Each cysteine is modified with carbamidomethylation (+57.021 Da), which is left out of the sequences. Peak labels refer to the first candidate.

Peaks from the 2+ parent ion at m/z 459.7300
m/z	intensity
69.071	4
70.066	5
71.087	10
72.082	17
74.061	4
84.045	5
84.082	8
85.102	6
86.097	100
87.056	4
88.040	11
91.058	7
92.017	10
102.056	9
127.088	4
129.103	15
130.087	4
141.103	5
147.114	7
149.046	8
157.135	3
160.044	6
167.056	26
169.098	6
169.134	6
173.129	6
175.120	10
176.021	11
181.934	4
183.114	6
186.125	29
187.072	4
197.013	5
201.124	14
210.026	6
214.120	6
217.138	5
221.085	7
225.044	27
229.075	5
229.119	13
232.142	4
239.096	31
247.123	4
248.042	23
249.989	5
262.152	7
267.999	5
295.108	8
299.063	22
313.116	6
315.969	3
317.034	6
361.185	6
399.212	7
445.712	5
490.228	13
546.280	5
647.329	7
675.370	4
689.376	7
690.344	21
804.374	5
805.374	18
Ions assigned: y1 +R = 175.120; y2 +G = 232.142; y3 +E = 361.185; y4 +E = 490.228; y6 +SI = 690.344; y7 +D = 805.374; b2 +ID = 229.119; a2 = 201.124; immonium E-H2O = 84.045; immonium L/I = 86.097; immonium D = 88.040; immonium E = 102.056
ID: IDSIEEGR
Chance of being right: 99%
Modified residues: none
Molecular formula: C37H63N11O16
Mass error: +0.0 ppm
Intensity explained: 33%
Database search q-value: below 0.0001

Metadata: Digestion protease: trypsin. Tandem mass spectra were obtained on Q Exactive.